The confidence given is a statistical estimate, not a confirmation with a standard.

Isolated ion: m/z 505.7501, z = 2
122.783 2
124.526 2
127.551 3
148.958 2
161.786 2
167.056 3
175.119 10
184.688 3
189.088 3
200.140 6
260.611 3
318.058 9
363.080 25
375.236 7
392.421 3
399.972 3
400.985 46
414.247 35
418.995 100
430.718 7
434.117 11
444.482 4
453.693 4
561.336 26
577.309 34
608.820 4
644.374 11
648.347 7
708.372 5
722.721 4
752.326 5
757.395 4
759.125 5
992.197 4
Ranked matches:
1. GGSTM[+15.9949]SVLSR | 90%
Formula: C39H71N13O16S
Theoretical neutral mass: 1009.4862 Da
Precursor error: -0.6 ppm
Bond coverage: 4 of 9
Residues whose order the peaks leave open: G1-T4, S6-V7, L8-S9
Peak identities: {"y1": 175.119, "y3": 375.236, "y5": 561.336, "y6": 708.372, "y6-CH4SO": 644.374}

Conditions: Sample from Arabidopsis thaliana. Soluble leaf proteins immunoprecipitated with anti-YFP µMACS beads; TCA precipitation, microwave trypsin digestion, optional Phoenix cleanup; nanoAcquity C18 90-min gradient, Q Exactive DDA top12 HCD; MaxQuant. Protease for the digest: trypsin. The experiment used Q Exactive as its mass spectrometer. Fragment peaks have been charge-reduced to 1+ wherever their charge could be determined.